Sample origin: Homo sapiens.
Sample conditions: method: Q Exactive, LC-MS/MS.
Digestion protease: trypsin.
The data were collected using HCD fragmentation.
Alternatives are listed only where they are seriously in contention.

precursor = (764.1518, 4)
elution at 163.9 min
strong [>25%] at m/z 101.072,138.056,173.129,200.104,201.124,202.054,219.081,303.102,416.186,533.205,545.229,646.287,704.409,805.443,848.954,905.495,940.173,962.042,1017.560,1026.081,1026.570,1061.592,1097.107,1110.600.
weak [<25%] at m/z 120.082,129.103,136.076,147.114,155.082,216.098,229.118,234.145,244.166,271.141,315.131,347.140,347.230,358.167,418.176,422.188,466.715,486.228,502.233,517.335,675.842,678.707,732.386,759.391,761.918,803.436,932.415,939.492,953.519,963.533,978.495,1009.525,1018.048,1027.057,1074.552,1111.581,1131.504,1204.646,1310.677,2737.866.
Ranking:
1) AM(ox)QADISQAAQILSSDPSRTHQALGILSK (99%)
Precursor error: +5.5 ppm
Source protein: Lamina-associated polypeptide 2, isoform alpha (TMPO, P42166)
Position in protein: 592-620
Neutral mass: 3052.578 Da
Residues the ladder does not order: A1-M2, S7-Q8, A10-Q11, P17-L24, G25-I26
Fragment assignments: immonium Q 101.07, y1-H2O 129.10, y1 147.11, b2-CH4SO 155.08, int(IS-CO) 173.13, int(QA) 200.10, int(IS) 201.12, int(SQ) 216.10, b2 219.08, int(DI) 229.12, y2 234.15, int(QAA) 271.14, int(QAD) 315.13, b3 347.14, y3 347.23, b4 418.18, y5 517.34, b5 533.21, b6 646.29, y13 2+ 704.41, y14 2+ 761.92, y23 3+ 803.44, y15 2+ 805.44, y16 2+ 848.95, y17 2+ 905.50, b9 932.42, y18-NH3 2+ 953.52, y18 2+ 962.04, y19-NH3 2+ 1017.56, y20 2+ 1061.59, y21 2+ 1097.11, b11 1131.50, y23 2+ 1204.65